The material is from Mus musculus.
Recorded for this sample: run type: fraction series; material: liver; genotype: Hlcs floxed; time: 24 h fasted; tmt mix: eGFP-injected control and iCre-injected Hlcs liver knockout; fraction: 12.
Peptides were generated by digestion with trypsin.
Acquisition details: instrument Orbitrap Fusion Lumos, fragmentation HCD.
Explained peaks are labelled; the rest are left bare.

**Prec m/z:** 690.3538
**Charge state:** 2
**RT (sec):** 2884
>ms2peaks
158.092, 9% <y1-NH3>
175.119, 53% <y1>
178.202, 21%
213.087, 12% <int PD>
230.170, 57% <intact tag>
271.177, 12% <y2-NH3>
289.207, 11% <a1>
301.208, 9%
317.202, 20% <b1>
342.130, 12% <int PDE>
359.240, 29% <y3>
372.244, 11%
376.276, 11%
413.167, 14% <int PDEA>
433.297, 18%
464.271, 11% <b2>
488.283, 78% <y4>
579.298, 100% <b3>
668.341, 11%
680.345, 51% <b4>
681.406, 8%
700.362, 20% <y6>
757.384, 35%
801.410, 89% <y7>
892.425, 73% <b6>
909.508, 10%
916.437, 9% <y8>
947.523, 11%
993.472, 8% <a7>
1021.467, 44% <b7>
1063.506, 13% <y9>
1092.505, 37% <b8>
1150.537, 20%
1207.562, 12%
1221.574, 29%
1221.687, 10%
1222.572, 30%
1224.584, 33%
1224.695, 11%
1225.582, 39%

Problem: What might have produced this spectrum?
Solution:
1. [TMT6plex]-SFDTPDEAIR | confident

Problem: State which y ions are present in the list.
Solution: y1, y3, y4, y6, y7, y8 and y9.

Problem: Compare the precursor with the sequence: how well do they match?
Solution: Calculation gives m/z 690.3539, hence an error of -0.1 ppm.